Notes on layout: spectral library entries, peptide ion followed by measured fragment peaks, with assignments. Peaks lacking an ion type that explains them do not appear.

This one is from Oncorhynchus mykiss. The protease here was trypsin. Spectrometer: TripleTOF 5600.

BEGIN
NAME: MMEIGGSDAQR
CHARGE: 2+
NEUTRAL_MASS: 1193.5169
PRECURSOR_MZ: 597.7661
# Ion m/z,abundance,annotation
235.097,20,a2
261.088,7,int(ME)
263.087,16,b2
364.141,5,a3
374.216,6,y3
392.127,45,b3
489.237,5,y4
633.288,18,y6
672.314,4,y7-H2O
673.286,4,y7-NH3
690.322,100,y7
803.413,57,y8
914.423,4,y9-H2O
932.431,54,y9
1063.503,9,y10
END
Conf.: confident

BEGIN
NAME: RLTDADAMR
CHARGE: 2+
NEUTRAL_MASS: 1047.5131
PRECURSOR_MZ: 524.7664
# Ion m/z,abundance,annotation
215.140,14,int(LT)
253.166,11,b2-NH3
289.130,11,y2-NH3
377.198,69,y3
486.263,28,b4
516.256,11,precursor-NH3++
557.310,18,b5
563.266,48,y5
655.299,35,b6-NH3
672.332,100,b6
678.296,14,y6
743.365,26,b7
779.340,23,y7
892.416,32,y8
END
Conf.: confident

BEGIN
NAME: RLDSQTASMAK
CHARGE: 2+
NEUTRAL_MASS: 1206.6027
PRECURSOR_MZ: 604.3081
# Ion m/z,abundance,annotation
218.151,19,y2
349.194,10,y3
385.221,30,b3
436.226,15,y4
595.794,16,precursor-NH3++
600.317,24,b5
701.355,27,b6
755.370,7,b7-NH3
772.394,40,b7
823.406,10,y8
831.433,24,a8
841.412,10,b8-H2O
859.432,100,b8
962.475,63,a9
990.475,75,b9
1033.512,61,y10-H2O
1061.509,55,b10
END
Conf.: confident